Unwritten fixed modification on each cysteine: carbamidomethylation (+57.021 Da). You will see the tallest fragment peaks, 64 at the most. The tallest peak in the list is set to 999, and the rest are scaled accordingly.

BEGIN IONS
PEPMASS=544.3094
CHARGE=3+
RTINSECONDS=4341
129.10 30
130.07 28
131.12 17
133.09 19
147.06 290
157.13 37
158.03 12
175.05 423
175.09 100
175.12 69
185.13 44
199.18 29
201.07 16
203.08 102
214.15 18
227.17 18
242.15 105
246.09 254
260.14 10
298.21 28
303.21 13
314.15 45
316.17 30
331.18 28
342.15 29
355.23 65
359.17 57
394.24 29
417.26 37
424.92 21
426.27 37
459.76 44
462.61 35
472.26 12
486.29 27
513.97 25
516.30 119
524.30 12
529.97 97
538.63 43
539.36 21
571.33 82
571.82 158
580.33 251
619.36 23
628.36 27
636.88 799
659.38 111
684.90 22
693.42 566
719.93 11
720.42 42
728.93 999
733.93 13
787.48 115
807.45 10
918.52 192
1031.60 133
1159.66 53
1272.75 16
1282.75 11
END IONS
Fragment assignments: 147.06 is a1, 157.13 is internal-AI-CO, 175.05 is b1, 175.12 is y1, 185.13 is internal-AI, 199.18 is internal-IL-CO, 214.15 is internal-LQ-CO, 227.17 is internal-IL, 242.15 is internal-LQ, 246.09 is b2, 260.14 is internal-MK, 298.21 is internal-AIL, 303.21 is y2, 331.18 is a3, 355.23 is internal-ILQ, 359.17 is b3, 394.24 is y6²⁺, 417.26 is y3, 424.92 is y10³⁺, 426.27 is internal-AILQ, 459.76 is y7²⁺, 462.61 is y11³⁺, 472.26 is b4, 486.29 is y12³⁺, 516.30 is y8²⁺, 538.63 is precursor-NH3³⁺, 571.33 is y9-H2O²⁺, 571.82 is y9-NH3²⁺, 580.33 is y9²⁺, 628.36 is y10-NH3²⁺, 636.88 is y10²⁺, 659.38 is y5, 684.90 is y11-NH3²⁺, 693.42 is y11²⁺, 719.93 is y12-H2O²⁺, 720.42 is y12-NH3²⁺, 728.93 is y12²⁺, 787.48 is y6, 918.52 is y7, 1031.60 is y8, 1159.66 is y9, 1272.75 is y10
Peptide: [Carbamyl]-MAILQIMKELNKR
Certainty: 0.90
Also possible: n/a
Mods: carbamylation on the N-terminus | Calculated monoisotopic mass: 1629.9059 Da | Matched intensity: 90% | Cleavages seen: 11 of 12 | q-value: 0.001 | Species: Homo sapiens | Order not fixed by the main ion series: E9-L10

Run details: Sample origin: Homo sapiens. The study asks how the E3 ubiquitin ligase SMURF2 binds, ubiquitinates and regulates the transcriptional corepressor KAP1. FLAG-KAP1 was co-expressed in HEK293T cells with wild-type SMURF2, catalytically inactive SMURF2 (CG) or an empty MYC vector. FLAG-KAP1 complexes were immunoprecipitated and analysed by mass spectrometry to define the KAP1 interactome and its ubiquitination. The sample was digested using trypsin. MS instrument: Q Exactive | fragmentation: HCD.